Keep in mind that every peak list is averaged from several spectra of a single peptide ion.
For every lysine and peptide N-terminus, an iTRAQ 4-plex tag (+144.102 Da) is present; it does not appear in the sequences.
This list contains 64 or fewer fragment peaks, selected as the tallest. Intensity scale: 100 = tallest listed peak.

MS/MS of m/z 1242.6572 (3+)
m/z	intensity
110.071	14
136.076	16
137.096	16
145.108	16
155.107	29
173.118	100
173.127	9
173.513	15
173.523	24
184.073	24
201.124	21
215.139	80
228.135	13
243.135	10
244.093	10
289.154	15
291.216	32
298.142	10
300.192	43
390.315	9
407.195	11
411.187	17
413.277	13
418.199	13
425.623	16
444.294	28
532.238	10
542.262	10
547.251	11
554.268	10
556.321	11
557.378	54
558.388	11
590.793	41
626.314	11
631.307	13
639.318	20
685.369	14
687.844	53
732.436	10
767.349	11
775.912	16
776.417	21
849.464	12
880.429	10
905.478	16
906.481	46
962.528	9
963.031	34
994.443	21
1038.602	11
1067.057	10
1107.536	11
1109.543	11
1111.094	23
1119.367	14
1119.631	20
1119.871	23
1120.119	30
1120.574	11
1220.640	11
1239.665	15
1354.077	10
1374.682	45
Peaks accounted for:
y(5)+: 556.321
y(6)+: 685.369
y(9)++: 542.262
y(10)++: 590.793
y(11)++: 639.318
y(12)+: 1374.682
y(12)++: 687.844
b(5)+: 767.349
b(6)+: 880.429
b(8)+: 1239.665
b(12)++: 849.464
b(13)++: 906.481
b(14)++: 963.031
b(17)++: 1120.119
b(17)-H2O++: 1111.094
imm Y: 136.076
intact tag: 145.108
Sequences that fit:
  ASWYDLSKPTLFNILNSLPPPPWDENGPLR	fairly confident
Modifications: only the fixed ones
Elemental formula: C169[13C]6H261N41[15N]2O47
Order not shown by the fragments: A1-D5, S7-K8, P9-F12, L15-S17, P22-D24, N26-R30

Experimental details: organism=Plasmodium falciparum. Fragmentation = HCD.